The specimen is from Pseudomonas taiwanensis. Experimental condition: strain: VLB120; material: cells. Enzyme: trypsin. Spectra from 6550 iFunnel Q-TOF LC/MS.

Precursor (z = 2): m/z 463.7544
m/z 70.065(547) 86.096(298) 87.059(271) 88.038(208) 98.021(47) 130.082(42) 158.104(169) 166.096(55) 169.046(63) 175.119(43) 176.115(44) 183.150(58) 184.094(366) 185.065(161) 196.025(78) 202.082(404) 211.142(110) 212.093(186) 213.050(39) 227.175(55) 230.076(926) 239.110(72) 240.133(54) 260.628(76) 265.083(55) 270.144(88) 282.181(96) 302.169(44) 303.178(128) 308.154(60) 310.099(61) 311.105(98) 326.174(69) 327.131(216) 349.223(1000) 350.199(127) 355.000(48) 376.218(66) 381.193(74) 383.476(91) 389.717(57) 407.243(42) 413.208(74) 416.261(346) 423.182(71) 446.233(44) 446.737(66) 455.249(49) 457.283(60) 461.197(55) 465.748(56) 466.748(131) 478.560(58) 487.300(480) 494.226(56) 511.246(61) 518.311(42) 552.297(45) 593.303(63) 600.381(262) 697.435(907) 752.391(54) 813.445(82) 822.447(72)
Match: NDPLALQR
ID confidence: 99%
Precursor mass error: -4.2 ppm
Share of listed intensity explained: 65%
Cleavages seen: 6 of 7
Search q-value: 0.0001
Protein: Chaperone protein DnaK (dnaK, A0A7L9GL66)
Location: 254-261
Observed mass: 925.494 Da
Order taken from the database: N1-D2
Assigned peaks:
m/z 70.065(547) [immonium P] 86.096(298) [immonium L/I] 87.059(271) [unknown] 88.038(208) [immonium D] 98.021(47) [unknown] 130.082(42) [unknown] 158.104(169) [unknown] 166.096(55) [unknown] 169.046(63) [unknown] 175.119(43) [y1] 176.115(44) [unknown] 183.150(58) [PL-CO internal] 184.094(366) [unknown] 185.065(161) [unknown] 196.025(78) [unknown] 202.082(404) [a2] 211.142(110) [PL internal] 212.093(186) [unknown] 213.050(39) [b2-NH3] 227.175(55) [unknown] 230.076(926) [b2] 239.110(72) [unknown] 240.133(54) [unknown] 260.628(76) [unknown] 265.083(55) [unknown] 270.144(88) [unknown] 282.181(96) [PLA internal] 302.169(44) [unknown] 303.178(128) [y2] 308.154(60) [unknown] 310.099(61) [b3-NH3] 311.105(98) [unknown] 326.174(69) [unknown] 327.131(216) [b3] 349.223(1000) [y6++] 350.199(127) [unknown] 355.000(48) [unknown] 376.218(66) [unknown] 381.193(74) [unknown] 383.476(91) [unknown] 389.717(57) [unknown] 407.243(42) [unknown] 413.208(74) [unknown] 416.261(346) [y3] 423.182(71) [b4-NH3] 446.233(44) [unknown] 446.737(66) [unknown] 455.249(49) [parent-NH3++] 457.283(60) [unknown] 461.197(55) [unknown] 465.748(56) [unknown] 466.748(131) [unknown] 478.560(58) [unknown] 487.300(480) [y4] 494.226(56) [b5-NH3] 511.246(61) [b5] 518.311(42) [unknown] 552.297(45) [unknown] 593.303(63) [unknown] 600.381(262) [y5] 697.435(907) [y6] 752.391(54) [b7] 813.445(82) [unknown] 822.447(72) [unknown]